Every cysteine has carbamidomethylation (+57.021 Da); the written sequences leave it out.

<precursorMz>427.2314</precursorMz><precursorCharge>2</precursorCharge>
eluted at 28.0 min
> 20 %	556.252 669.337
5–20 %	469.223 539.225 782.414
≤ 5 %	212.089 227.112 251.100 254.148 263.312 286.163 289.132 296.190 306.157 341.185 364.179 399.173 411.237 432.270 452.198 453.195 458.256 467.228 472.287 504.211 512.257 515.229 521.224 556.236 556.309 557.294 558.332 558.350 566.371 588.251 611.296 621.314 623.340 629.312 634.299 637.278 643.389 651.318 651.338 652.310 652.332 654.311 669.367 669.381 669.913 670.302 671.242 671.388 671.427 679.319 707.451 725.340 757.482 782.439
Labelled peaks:
  251.100 SY internal
  289.132 y2-NH3
  306.157 y2
  452.198 y3-NH3
  469.223 y3
  539.225 y4-NH3
  556.252 y4
  651.338 y5-H2O
  652.310 y5-NH3
  669.337 y5
  782.414 y6
Match: AIISYMR (prob. 99%)
Modifications: none; Calculated monoisotopic mass: 852.4528 Da; Precursor mass error: -5.3 ppm; Matched intensity: 72%; Cleavages seen: 5 of 6; Protein: Cell shape-determining protein MreB (mreB, A0A0H3C7V4); Observed mass: 852.448 Da; Stretches of unproven order: M6-R7

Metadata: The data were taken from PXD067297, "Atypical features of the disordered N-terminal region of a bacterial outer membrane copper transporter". Sample from Caulobacter vibrioides NA1000. Conditions of this sample: strain: NA1000; medium: PYE. Protease for the digest: trypsin. Which instrument? timsTOF Pro.